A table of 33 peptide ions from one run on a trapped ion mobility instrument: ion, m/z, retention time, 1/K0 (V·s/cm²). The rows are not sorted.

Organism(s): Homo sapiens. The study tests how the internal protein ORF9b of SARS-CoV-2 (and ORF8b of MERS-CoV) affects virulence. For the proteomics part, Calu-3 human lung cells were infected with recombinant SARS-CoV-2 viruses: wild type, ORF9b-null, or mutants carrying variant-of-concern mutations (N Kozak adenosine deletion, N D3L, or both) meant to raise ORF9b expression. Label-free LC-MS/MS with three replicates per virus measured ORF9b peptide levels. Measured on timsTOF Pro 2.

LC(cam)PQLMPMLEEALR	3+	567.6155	51.1	0.855
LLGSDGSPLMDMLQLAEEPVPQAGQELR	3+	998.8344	56.4	1.042
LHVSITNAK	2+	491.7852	15.4	0.844
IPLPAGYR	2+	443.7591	27.2	0.807
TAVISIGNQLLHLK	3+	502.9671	42.2	0.846
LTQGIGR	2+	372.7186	11.1	0.745
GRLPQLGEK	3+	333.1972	15.5	0.664
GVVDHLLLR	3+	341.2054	33.5	0.722
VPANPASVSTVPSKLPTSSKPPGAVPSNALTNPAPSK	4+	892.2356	35.3	1.073
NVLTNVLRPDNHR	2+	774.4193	25.7	1.047
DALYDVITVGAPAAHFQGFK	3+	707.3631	47.4	0.894
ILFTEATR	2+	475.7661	27.0	0.839
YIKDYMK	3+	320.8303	14.5	0.703
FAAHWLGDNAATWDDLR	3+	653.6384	42.2	0.866
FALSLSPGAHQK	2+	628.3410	26.6	0.970
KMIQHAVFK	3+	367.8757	11.2	0.725
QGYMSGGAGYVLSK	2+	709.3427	29.8	0.992
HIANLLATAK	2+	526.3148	21.7	0.877
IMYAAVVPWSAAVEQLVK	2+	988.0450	54.0	1.185
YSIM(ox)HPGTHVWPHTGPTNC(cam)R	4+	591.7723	20.9	0.865
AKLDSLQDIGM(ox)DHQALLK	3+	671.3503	33.0	0.936
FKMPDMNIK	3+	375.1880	31.8	0.762
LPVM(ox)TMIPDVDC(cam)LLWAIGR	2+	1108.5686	57.1	1.246
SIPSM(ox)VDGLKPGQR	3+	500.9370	22.6	0.807
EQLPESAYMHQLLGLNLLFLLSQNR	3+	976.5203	57.0	1.056
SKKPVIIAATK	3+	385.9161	9.4	0.747
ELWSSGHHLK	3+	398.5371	14.5	0.711
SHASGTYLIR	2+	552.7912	14.5	0.883
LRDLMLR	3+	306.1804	24.3	0.690
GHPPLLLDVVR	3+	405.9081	36.5	0.776
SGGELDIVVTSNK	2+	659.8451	30.3	0.962
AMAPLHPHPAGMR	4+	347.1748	15.1	0.750
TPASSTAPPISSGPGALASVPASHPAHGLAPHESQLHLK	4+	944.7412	32.8	1.128